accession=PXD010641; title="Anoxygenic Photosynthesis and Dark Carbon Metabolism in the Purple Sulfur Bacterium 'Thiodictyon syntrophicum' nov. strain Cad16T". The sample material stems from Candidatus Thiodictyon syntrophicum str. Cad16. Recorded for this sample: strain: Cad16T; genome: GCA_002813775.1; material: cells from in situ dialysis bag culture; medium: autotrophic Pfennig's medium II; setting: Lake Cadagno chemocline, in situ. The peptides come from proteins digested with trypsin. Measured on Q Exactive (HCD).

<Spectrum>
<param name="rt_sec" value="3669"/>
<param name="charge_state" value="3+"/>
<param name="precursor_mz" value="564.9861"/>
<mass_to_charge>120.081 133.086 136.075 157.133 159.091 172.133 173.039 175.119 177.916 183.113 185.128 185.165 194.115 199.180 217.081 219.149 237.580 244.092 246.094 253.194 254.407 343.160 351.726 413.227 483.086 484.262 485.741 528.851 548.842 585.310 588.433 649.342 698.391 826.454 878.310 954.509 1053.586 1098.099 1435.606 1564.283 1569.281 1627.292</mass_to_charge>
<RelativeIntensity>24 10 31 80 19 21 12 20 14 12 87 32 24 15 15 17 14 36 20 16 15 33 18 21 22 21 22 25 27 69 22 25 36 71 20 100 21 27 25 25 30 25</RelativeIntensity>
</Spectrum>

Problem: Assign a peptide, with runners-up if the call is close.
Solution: {"ALIVDQVQQLTATHR": "high, 99%"}

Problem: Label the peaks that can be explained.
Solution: 175.119 is y_1+ | 413.227 is y_3+ | 484.262 is y_4+ | 585.310 is y_5+ | 698.391 is y_6+ | 826.454 is y_7+ | 954.509 is y_8+ | 1053.586 is y_9+ | 185.128 is b_2+ | 157.133 is a_2+ | 244.092 is int DQ | 343.160 is int VDQ

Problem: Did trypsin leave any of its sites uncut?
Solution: Missed cleavages: none.

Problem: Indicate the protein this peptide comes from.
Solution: Glycine--tRNA ligase beta subunit (glyS, A0A2K8UGD7), residues 223 to 237.

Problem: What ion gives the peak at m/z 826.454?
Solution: The ion observed at m/z 826.454 is y_7+. It represents the last 7 residues (QLTATHR), charge 1+.